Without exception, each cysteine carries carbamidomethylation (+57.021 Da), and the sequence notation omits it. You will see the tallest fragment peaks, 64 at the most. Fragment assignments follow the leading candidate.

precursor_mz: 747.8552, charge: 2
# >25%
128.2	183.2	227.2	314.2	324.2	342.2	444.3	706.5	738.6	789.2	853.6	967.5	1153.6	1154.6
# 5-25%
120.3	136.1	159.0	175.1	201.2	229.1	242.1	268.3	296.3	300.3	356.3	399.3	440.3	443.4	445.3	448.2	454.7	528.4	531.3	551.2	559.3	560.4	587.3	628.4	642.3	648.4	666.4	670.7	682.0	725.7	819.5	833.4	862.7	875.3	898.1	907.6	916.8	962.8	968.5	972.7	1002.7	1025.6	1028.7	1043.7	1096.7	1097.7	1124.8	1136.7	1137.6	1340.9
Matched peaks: y1 +R 175.1; y4 +PAT 444.3; y5 +D 559.3; y6 +F 706.5; y7 +F 853.6; y8 +N 967.5; y9 +E 1096.7; y10 +G 1153.6; b2 +[+42.0106]-LW 342.2; b3 +G 399.3; b4 +E 528.4; b5 +N 642.3; b2-H2O 324.2; a1 128.2; a2 314.2; imm. F 120.3; imm. W 159.0; y4 isotope 445.3; y8 isotope 968.5; y10 isotope 1154.6
Putative peptide: [+42.0106]-LWGENFFDPATR
Match confidence: strong, 85%
Other candidates: other, very weak, 15%
Elemental formula: C70H95N17O20
Calculated mass: 1493.6939 Da
Precursor error: +1.3 ppm
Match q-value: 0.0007
Taxon: Arabidopsis thaliana

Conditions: This sample is of Arabidopsis thaliana origin. The sample: material: seedlings; time: 10 days old. The digest was prepared with trypsin. Run on Orbitrap Fusion. Fragments were measured at unit resolution, so match them within 0.5 m/z.